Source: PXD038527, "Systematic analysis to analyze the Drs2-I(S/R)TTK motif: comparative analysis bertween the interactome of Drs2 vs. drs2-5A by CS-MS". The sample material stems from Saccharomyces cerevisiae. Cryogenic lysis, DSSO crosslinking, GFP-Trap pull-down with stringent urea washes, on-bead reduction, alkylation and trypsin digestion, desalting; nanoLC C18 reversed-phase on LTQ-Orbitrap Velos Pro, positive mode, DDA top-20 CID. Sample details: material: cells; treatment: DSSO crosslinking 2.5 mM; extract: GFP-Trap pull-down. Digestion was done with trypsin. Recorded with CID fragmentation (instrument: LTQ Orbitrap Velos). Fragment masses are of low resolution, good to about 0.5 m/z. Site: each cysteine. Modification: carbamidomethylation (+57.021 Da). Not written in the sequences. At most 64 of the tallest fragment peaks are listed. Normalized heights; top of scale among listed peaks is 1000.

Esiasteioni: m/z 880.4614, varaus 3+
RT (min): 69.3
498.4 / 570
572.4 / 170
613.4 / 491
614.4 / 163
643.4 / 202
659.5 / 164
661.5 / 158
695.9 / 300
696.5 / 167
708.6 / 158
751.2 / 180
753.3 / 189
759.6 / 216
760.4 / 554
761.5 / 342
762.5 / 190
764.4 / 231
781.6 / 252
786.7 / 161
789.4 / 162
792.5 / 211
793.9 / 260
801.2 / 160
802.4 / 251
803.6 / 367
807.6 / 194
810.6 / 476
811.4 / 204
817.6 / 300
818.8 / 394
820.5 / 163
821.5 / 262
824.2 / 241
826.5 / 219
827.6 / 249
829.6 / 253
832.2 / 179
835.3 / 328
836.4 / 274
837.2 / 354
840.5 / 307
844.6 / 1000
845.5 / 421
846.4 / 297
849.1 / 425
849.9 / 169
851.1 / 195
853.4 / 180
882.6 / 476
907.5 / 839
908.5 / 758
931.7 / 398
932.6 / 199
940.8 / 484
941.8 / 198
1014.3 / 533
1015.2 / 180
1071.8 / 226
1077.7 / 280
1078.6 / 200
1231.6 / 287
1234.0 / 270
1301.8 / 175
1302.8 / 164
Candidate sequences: {"LTPFIDTSSTSVANQGLFFDPIIR": "probable"}
PTMs: none; Elemental formula: C121H187N29O37; Mass error: -0.7 ppm; Explained intensity: 31%; Observed mass: 2638.362 Da
Peak annotations: 907.5 y7 | 498.4 y4 | 760.4 y6 | 1014.3 b19^2 | 613.4 y5 | 940.8 b18^2 | 810.6 b16^2 | 761.5 y6 isotope | 695.9 y12^2 | 1231.6 b12-18 | 1077.7 y9 | 1071.8 b20^2 | 1078.6 y9 isotope | 572.4 b5 | 614.4 y5 isotope